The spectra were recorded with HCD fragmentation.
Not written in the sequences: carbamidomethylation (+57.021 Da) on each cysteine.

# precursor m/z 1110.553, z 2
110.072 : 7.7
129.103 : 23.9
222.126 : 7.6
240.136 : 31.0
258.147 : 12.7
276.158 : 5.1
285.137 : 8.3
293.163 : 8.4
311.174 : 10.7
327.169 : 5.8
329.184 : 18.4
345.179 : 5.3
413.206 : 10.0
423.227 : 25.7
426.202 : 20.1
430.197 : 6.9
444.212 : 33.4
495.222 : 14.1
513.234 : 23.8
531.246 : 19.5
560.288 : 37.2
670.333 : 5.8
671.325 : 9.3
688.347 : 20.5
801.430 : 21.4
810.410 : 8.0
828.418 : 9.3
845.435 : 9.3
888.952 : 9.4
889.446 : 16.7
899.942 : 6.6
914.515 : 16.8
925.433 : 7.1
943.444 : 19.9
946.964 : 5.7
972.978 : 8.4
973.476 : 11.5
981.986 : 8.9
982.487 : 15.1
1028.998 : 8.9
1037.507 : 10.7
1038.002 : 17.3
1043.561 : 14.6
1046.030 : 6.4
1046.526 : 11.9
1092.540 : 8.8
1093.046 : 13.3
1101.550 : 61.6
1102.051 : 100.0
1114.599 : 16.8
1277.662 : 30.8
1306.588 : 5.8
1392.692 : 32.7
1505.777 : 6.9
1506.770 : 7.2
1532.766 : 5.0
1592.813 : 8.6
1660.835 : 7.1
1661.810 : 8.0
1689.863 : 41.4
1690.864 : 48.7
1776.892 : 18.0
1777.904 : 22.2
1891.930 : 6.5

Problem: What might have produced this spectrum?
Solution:
1. Q(+0.98)KADSPSIDYAELLQHFEK: almost certain

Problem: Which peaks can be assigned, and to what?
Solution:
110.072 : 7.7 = imm(H)
129.103 : 23.9 = y1-H2O
222.126 : 7.6 = ?
240.136 : 31.0 = b2-H2O
258.147 : 12.7 = b2
276.158 : 5.1 = y2
285.137 : 8.3 = int HF
293.163 : 8.4 = ?
311.174 : 10.7 = b3-H2O
327.169 : 5.8 = ?
329.184 : 18.4 = b3
345.179 : 5.3 = ?
413.206 : 10.0 = int PSID
423.227 : 25.7 = y3
426.202 : 20.1 = b4-H2O
430.197 : 6.9 = ?
444.212 : 33.4 = b4
495.222 : 14.1 = ?
513.234 : 23.8 = b5-H2O
531.246 : 19.5 = b5
560.288 : 37.2 = y4
670.333 : 5.8 = y5-H2O
671.325 : 9.3 = y5-NH3
688.347 : 20.5 = y5
801.430 : 21.4 = y6
810.410 : 8.0 = b8-H2O
828.418 : 9.3 = b8
845.435 : 9.3 = y14^2+
888.952 : 9.4 = y15^2+
889.446 : 16.7 = y15^2+ isotope
899.942 : 6.6 = ?
914.515 : 16.8 = y7
925.433 : 7.1 = b9-H2O
943.444 : 19.9 = b9
946.964 : 5.7 = ?
972.978 : 8.4 = b17^2+
973.476 : 11.5 = y17-NH3^2+
981.986 : 8.9 = y17^2+
982.487 : 15.1 = y17^2+ isotope
1028.998 : 8.9 = ?
1037.507 : 10.7 = b18^2+
1038.002 : 17.3 = b18^2+ isotope
1043.561 : 14.6 = y8
1046.030 : 6.4 = y18^2+
1046.526 : 11.9 = y18^2+ isotope
1092.540 : 8.8 = ?
1093.046 : 13.3 = ?
1101.550 : 61.6 = prec-H2O^2+
1102.051 : 100.0 = prec-NH3^2+
1114.599 : 16.8 = y9
1277.662 : 30.8 = y10
1306.588 : 5.8 = b12
1392.692 : 32.7 = y11
1505.777 : 6.9 = y12
1506.770 : 7.2 = y12 isotope
1532.766 : 5.0 = b14
1592.813 : 8.6 = y13
1660.835 : 7.1 = b15
1661.810 : 8.0 = ?
1689.863 : 41.4 = y14
1690.864 : 48.7 = y14 isotope
1776.892 : 18.0 = y15
1777.904 : 22.2 = y15 isotope
1891.930 : 6.5 = y16

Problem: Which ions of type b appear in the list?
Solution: b2, b3, b4, b5, b8, b9, b12, b14, b15, b17 and b18.

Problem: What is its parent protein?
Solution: Protein VAC14 homolog (VAC14, Q08AM6), residues 739 to 757.

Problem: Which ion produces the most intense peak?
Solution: The peak at m/z 1102.051 belongs to prec-NH3^2+, i.e. the whole peptide after loss of ammonia.